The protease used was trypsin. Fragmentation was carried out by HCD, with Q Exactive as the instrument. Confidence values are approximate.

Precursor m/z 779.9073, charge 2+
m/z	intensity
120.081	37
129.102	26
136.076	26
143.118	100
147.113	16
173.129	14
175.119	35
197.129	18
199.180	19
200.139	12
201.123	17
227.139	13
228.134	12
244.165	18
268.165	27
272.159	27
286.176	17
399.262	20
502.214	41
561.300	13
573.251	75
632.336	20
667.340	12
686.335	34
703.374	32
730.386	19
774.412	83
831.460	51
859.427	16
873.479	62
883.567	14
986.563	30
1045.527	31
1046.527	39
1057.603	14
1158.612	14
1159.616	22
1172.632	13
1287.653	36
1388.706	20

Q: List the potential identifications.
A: {"(+57.02)-ITDDALVAAATLGDR": "85%"}

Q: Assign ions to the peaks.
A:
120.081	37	?
129.102	26	?
136.076	26	?
143.118	100	a(1)
147.113	16	?
173.129	14	?
175.119	35	y(1)
197.129	18	?
199.180	19	?
200.139	12	?
201.123	17	?
227.139	13	?
228.134	12	?
244.165	18	a(2)
268.165	27	internal ATL-H2O
272.159	27	b(2)
286.176	17	internal ATL
399.262	20	?
502.214	41	b(4)
561.300	13	y(5)
573.251	75	b(5)
632.336	20	y(6)
667.340	12	?
686.335	34	b(6)
703.374	32	y(7)
730.386	19	?
774.412	83	y(8)
831.460	51	?
859.427	16	?
873.479	62	y(9)
883.567	14	?
986.563	30	y(10)
1045.527	31	?
1046.527	39	?
1057.603	14	y(11)
1158.612	14	?
1159.616	22	?
1172.632	13	y(12)
1287.653	36	y(13)
1388.706	20	y(14)

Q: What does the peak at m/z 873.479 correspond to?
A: The peak at m/z 873.479 comes from y(9), that is, the last 9 residues (VAAATLGDR), charge 1+.